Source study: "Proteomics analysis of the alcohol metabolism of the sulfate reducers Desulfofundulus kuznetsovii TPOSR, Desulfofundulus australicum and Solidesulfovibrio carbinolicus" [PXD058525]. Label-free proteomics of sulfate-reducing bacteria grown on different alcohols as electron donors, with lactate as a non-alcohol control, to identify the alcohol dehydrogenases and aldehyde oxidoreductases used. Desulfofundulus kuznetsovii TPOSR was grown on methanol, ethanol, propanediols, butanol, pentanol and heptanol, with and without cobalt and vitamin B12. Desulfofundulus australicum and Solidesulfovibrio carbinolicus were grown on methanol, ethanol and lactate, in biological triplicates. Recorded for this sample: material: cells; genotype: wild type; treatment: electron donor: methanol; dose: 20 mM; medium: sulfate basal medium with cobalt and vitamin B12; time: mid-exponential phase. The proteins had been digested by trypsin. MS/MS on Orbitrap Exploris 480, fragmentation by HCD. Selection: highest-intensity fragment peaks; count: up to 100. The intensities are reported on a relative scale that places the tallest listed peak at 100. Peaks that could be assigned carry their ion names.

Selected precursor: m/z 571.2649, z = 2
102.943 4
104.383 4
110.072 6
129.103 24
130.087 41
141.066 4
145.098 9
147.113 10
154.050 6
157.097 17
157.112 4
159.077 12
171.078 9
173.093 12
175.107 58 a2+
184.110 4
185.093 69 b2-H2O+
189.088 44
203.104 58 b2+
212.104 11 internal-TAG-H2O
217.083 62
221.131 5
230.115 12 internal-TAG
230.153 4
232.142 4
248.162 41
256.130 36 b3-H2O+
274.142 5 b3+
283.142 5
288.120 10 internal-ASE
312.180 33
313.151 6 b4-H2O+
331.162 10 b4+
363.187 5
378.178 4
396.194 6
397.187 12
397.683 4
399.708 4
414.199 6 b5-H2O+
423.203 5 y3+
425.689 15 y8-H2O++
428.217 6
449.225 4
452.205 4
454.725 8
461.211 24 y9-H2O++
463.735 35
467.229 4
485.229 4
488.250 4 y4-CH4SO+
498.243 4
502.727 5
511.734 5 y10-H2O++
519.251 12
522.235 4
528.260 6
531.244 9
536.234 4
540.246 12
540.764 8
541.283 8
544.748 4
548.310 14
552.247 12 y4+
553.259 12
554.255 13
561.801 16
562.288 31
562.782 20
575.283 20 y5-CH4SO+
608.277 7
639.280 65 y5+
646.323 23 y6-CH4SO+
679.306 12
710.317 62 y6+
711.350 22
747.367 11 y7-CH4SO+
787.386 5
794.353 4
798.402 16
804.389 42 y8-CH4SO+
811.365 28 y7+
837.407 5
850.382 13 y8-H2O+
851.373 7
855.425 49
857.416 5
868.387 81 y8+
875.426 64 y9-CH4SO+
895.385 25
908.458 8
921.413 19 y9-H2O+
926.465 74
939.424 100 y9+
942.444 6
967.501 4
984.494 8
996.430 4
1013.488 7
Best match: TTAGTASEM[Oxidation]TR
Confidence: confident, 99%
Modifications: oxidation on M9; Elemental formula: C43H76N14O20S; Calculated mass: 1140.5081 Da